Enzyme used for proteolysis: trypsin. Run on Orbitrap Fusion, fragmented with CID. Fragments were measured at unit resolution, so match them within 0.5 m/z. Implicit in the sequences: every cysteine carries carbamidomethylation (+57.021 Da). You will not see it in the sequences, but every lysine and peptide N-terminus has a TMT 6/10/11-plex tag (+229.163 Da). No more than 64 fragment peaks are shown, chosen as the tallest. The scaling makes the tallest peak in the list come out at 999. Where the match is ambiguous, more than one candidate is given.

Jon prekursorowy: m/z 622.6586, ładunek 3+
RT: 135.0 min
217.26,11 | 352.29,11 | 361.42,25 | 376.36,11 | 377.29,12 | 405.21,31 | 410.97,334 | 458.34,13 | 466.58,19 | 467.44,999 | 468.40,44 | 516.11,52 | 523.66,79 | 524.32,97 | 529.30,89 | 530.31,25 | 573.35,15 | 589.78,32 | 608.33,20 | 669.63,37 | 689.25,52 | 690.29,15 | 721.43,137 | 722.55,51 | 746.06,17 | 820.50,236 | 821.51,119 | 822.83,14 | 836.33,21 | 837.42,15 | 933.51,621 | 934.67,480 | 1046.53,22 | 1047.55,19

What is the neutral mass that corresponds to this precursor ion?
A neutral mass of 1864.954 Da follows from (m/z − 1.00728) × 3.

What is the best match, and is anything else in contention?
- FSGSIVLPFCPCPR [99%]

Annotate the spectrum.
{"b5²⁺": 361.42, "b1": 377.29, "b6²⁺": 410.97, "b7²⁺ or y7²⁺": 467.44, "b8²⁺": 516.11, "y8²⁺": 523.66, "y4": 529.30, "y4 M+1": 530.31, "b4": 608.33, "b10²⁺": 669.63, "y5": 689.25, "y5 M+1": 690.29, "b5": 721.43, "b5 M+1": 722.55, "b6": 820.50, "b6 M+1": 821.51, "y6": 836.33, "y7 or b7": 933.51, "y8": 1046.53}

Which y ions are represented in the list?
y4, y5, y6 and y8.